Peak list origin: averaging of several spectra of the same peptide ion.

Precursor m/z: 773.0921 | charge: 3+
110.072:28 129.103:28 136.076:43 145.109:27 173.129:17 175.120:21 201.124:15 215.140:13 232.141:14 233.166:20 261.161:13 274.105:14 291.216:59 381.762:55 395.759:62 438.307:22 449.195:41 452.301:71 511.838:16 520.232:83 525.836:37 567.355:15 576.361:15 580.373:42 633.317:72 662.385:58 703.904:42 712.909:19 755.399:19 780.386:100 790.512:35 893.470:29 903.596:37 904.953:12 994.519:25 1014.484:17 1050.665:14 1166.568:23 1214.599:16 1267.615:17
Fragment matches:
175.120 → y1+ +R
232.141 → y2+ +G
449.195 → y4+ +GC(+57.02)
520.232 → y5+ +A
633.317 → y6+ +I
780.386 → y7+ +F
893.470 → y8+ +L
994.519 → y9+ +T
1166.568 → y11+ +GD
1267.615 → y12+ +T
580.373 → b2+ +(+144.10)-YK(+144.10)
790.512 → b4+ +PI
395.759 → b4++
903.596 → b5+ +L
452.301 → b5++
1050.665 → b6+ +F
525.836 → b6++
576.361 → b7++ +T
662.385 → b9++ +GD
712.909 → b10++ +T
567.355 → b7-H2O++
703.904 → b10-H2O++
215.140 → TL internal
233.166 → LF-CO internal
261.161 → LF internal
274.105 → TGD internal
136.076 → immonium Y
145.109 → whole tag
Leading candidate: (+144.10)-YK(+144.10)PILFTGDTLFIAGC(+57.02)GR 99%
Monoisotopic mass: 2316.2544 Da; Order not fixed by the main ion series: Y1-K2, P3-I4, G8-D9, G15-C16

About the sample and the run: The sample material stems from Plasmodium falciparum. Fragmentation: HCD.